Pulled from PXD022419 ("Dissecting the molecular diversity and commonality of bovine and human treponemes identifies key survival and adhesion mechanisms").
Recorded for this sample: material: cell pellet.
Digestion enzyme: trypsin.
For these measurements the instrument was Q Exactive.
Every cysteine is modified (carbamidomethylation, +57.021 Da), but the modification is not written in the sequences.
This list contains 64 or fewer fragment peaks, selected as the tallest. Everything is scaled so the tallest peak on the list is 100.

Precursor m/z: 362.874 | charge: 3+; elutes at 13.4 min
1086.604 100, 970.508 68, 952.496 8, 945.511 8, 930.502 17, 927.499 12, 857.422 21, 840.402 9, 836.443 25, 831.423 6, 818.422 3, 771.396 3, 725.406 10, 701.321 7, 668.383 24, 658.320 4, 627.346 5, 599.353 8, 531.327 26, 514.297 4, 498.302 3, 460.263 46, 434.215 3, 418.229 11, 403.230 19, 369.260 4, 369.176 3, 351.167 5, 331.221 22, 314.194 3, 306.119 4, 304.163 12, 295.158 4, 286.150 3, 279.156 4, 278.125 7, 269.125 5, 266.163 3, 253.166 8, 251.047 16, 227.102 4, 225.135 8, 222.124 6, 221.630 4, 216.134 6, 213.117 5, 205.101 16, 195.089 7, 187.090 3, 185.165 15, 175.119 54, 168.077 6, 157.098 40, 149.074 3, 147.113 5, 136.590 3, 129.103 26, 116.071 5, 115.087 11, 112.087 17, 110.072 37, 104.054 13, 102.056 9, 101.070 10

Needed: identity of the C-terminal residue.
Arginine [R].

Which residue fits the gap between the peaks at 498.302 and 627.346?
With a residue mass of 129.043, glutamate (E) matches the gap of 129.044.

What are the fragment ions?
- 102.056: immonium E
- 112.087: immonium R-17
- 175.119: y1
- 185.165: a2
- 221.630: y3-18^2
- 222.124: y3-17^2
- 286.150: y4-18^2
- 295.158: y4^2
- 314.194: y2-17
- 331.221: y2
- 351.167: y5-17^2
- 369.260: b3
- 460.263: y3
- 498.302: b4
- 599.353: a5
- 627.346: b5
- 701.321: y5-17
- 857.422: y6-17
- 970.508: y7-17
- 1086.604: p

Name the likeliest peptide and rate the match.
VIREEERR (99%)
Likely co-fragmented peptide: TMQGHKVER [z=3] - y2 304.163, y3 403.230, y4 531.327, y5 668.383, y6 725.406